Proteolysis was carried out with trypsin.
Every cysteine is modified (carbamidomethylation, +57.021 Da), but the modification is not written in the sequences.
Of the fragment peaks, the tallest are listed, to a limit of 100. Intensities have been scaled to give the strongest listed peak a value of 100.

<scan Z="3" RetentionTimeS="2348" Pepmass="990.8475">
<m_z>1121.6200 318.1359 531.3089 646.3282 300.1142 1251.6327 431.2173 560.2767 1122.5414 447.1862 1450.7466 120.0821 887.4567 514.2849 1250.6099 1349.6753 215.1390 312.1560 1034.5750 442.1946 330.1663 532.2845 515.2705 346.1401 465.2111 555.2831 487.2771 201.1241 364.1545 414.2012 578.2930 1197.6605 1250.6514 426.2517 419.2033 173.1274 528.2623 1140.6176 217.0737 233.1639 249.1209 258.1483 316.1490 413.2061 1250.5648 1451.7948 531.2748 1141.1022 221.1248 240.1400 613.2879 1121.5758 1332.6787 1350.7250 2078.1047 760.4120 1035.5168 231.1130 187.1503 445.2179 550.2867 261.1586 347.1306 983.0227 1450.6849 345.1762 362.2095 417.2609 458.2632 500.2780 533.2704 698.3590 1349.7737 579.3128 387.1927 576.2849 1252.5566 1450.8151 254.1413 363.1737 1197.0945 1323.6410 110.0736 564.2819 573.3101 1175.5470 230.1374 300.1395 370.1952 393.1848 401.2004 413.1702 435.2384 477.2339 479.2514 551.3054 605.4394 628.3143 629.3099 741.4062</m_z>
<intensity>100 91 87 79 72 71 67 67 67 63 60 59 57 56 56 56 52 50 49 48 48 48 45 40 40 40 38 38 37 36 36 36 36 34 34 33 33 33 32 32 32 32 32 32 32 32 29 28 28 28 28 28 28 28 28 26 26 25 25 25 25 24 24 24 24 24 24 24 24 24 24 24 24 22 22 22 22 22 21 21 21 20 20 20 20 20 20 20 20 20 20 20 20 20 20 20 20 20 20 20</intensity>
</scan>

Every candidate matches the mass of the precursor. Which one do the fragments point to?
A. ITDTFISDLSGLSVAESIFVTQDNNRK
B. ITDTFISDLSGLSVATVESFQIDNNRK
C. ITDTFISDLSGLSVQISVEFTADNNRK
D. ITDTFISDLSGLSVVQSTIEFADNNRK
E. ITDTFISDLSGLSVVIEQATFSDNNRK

(B)

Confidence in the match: 99%
Ions assigned: 417.2609 -> y3; 531.3089 -> y4; 646.3282 -> y5; 887.4567 -> y7; 1121.5758 -> y9; 1250.6099 -> y10; 1349.6753 -> y11; 1450.7466 -> y12; 983.0227 -> y18^2; 2078.1047 -> y19; 215.1390 -> b2; 330.1663 -> b3; 431.2173 -> b4; 578.2930 -> b5; 514.2849 -> y4-17; 628.3143 -> y5-18; 629.3099 -> y5-17; 741.4062 -> y6-18; 435.2384 -> y7-18^2; 312.1560 -> b3-18; 413.2061 -> b4-18; 560.2767 -> b5-18; 1332.6787 -> b13-18; 550.2867 -> a5; 258.1483 -> int. LSG; 345.1762 -> int. SGLS; 346.1401 -> int. DTF-18; 362.2095 -> int. TFI; 364.1545 -> int. DTF; 477.2339 -> int. DTFI; 120.0821 -> immonium F